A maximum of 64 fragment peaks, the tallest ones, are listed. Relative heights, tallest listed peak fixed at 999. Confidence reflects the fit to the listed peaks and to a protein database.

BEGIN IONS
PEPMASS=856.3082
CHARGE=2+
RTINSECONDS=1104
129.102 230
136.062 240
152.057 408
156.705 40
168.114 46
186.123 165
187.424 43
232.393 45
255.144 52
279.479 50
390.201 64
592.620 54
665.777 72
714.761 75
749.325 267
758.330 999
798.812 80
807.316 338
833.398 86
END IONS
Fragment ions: y1-18 (129.10) | b2-18 (168.11) | b2 (186.12) | b3-98 (255.14) | y3 (390.20) | y12-98^2 (714.76) | p-98^2 (807.32) | y7 (833.40)
ID: GKS(ph)DS(ph)EDGEKENEK
Probability: 90%
Mods: phosphorylation on S3 and phosphorylation on S5
Calculated monoisotopic mass: 1710.6023 Da
Error: -0.3 ppm
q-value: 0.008
From protein: AP-3 complex subunit beta-1 (AP3B1, O00203)
Position in protein: 748-761
Protein's organism: Homo sapiens
Order taken from the database: G1-K2, S3-D7, G8-E11, N12-K14

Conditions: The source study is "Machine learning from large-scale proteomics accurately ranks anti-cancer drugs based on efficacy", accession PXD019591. Material from Homo sapiens was analysed. Recorded for this sample: material: cancer cell line. Digest: trypsin. Instrument = Q Exactive Plus.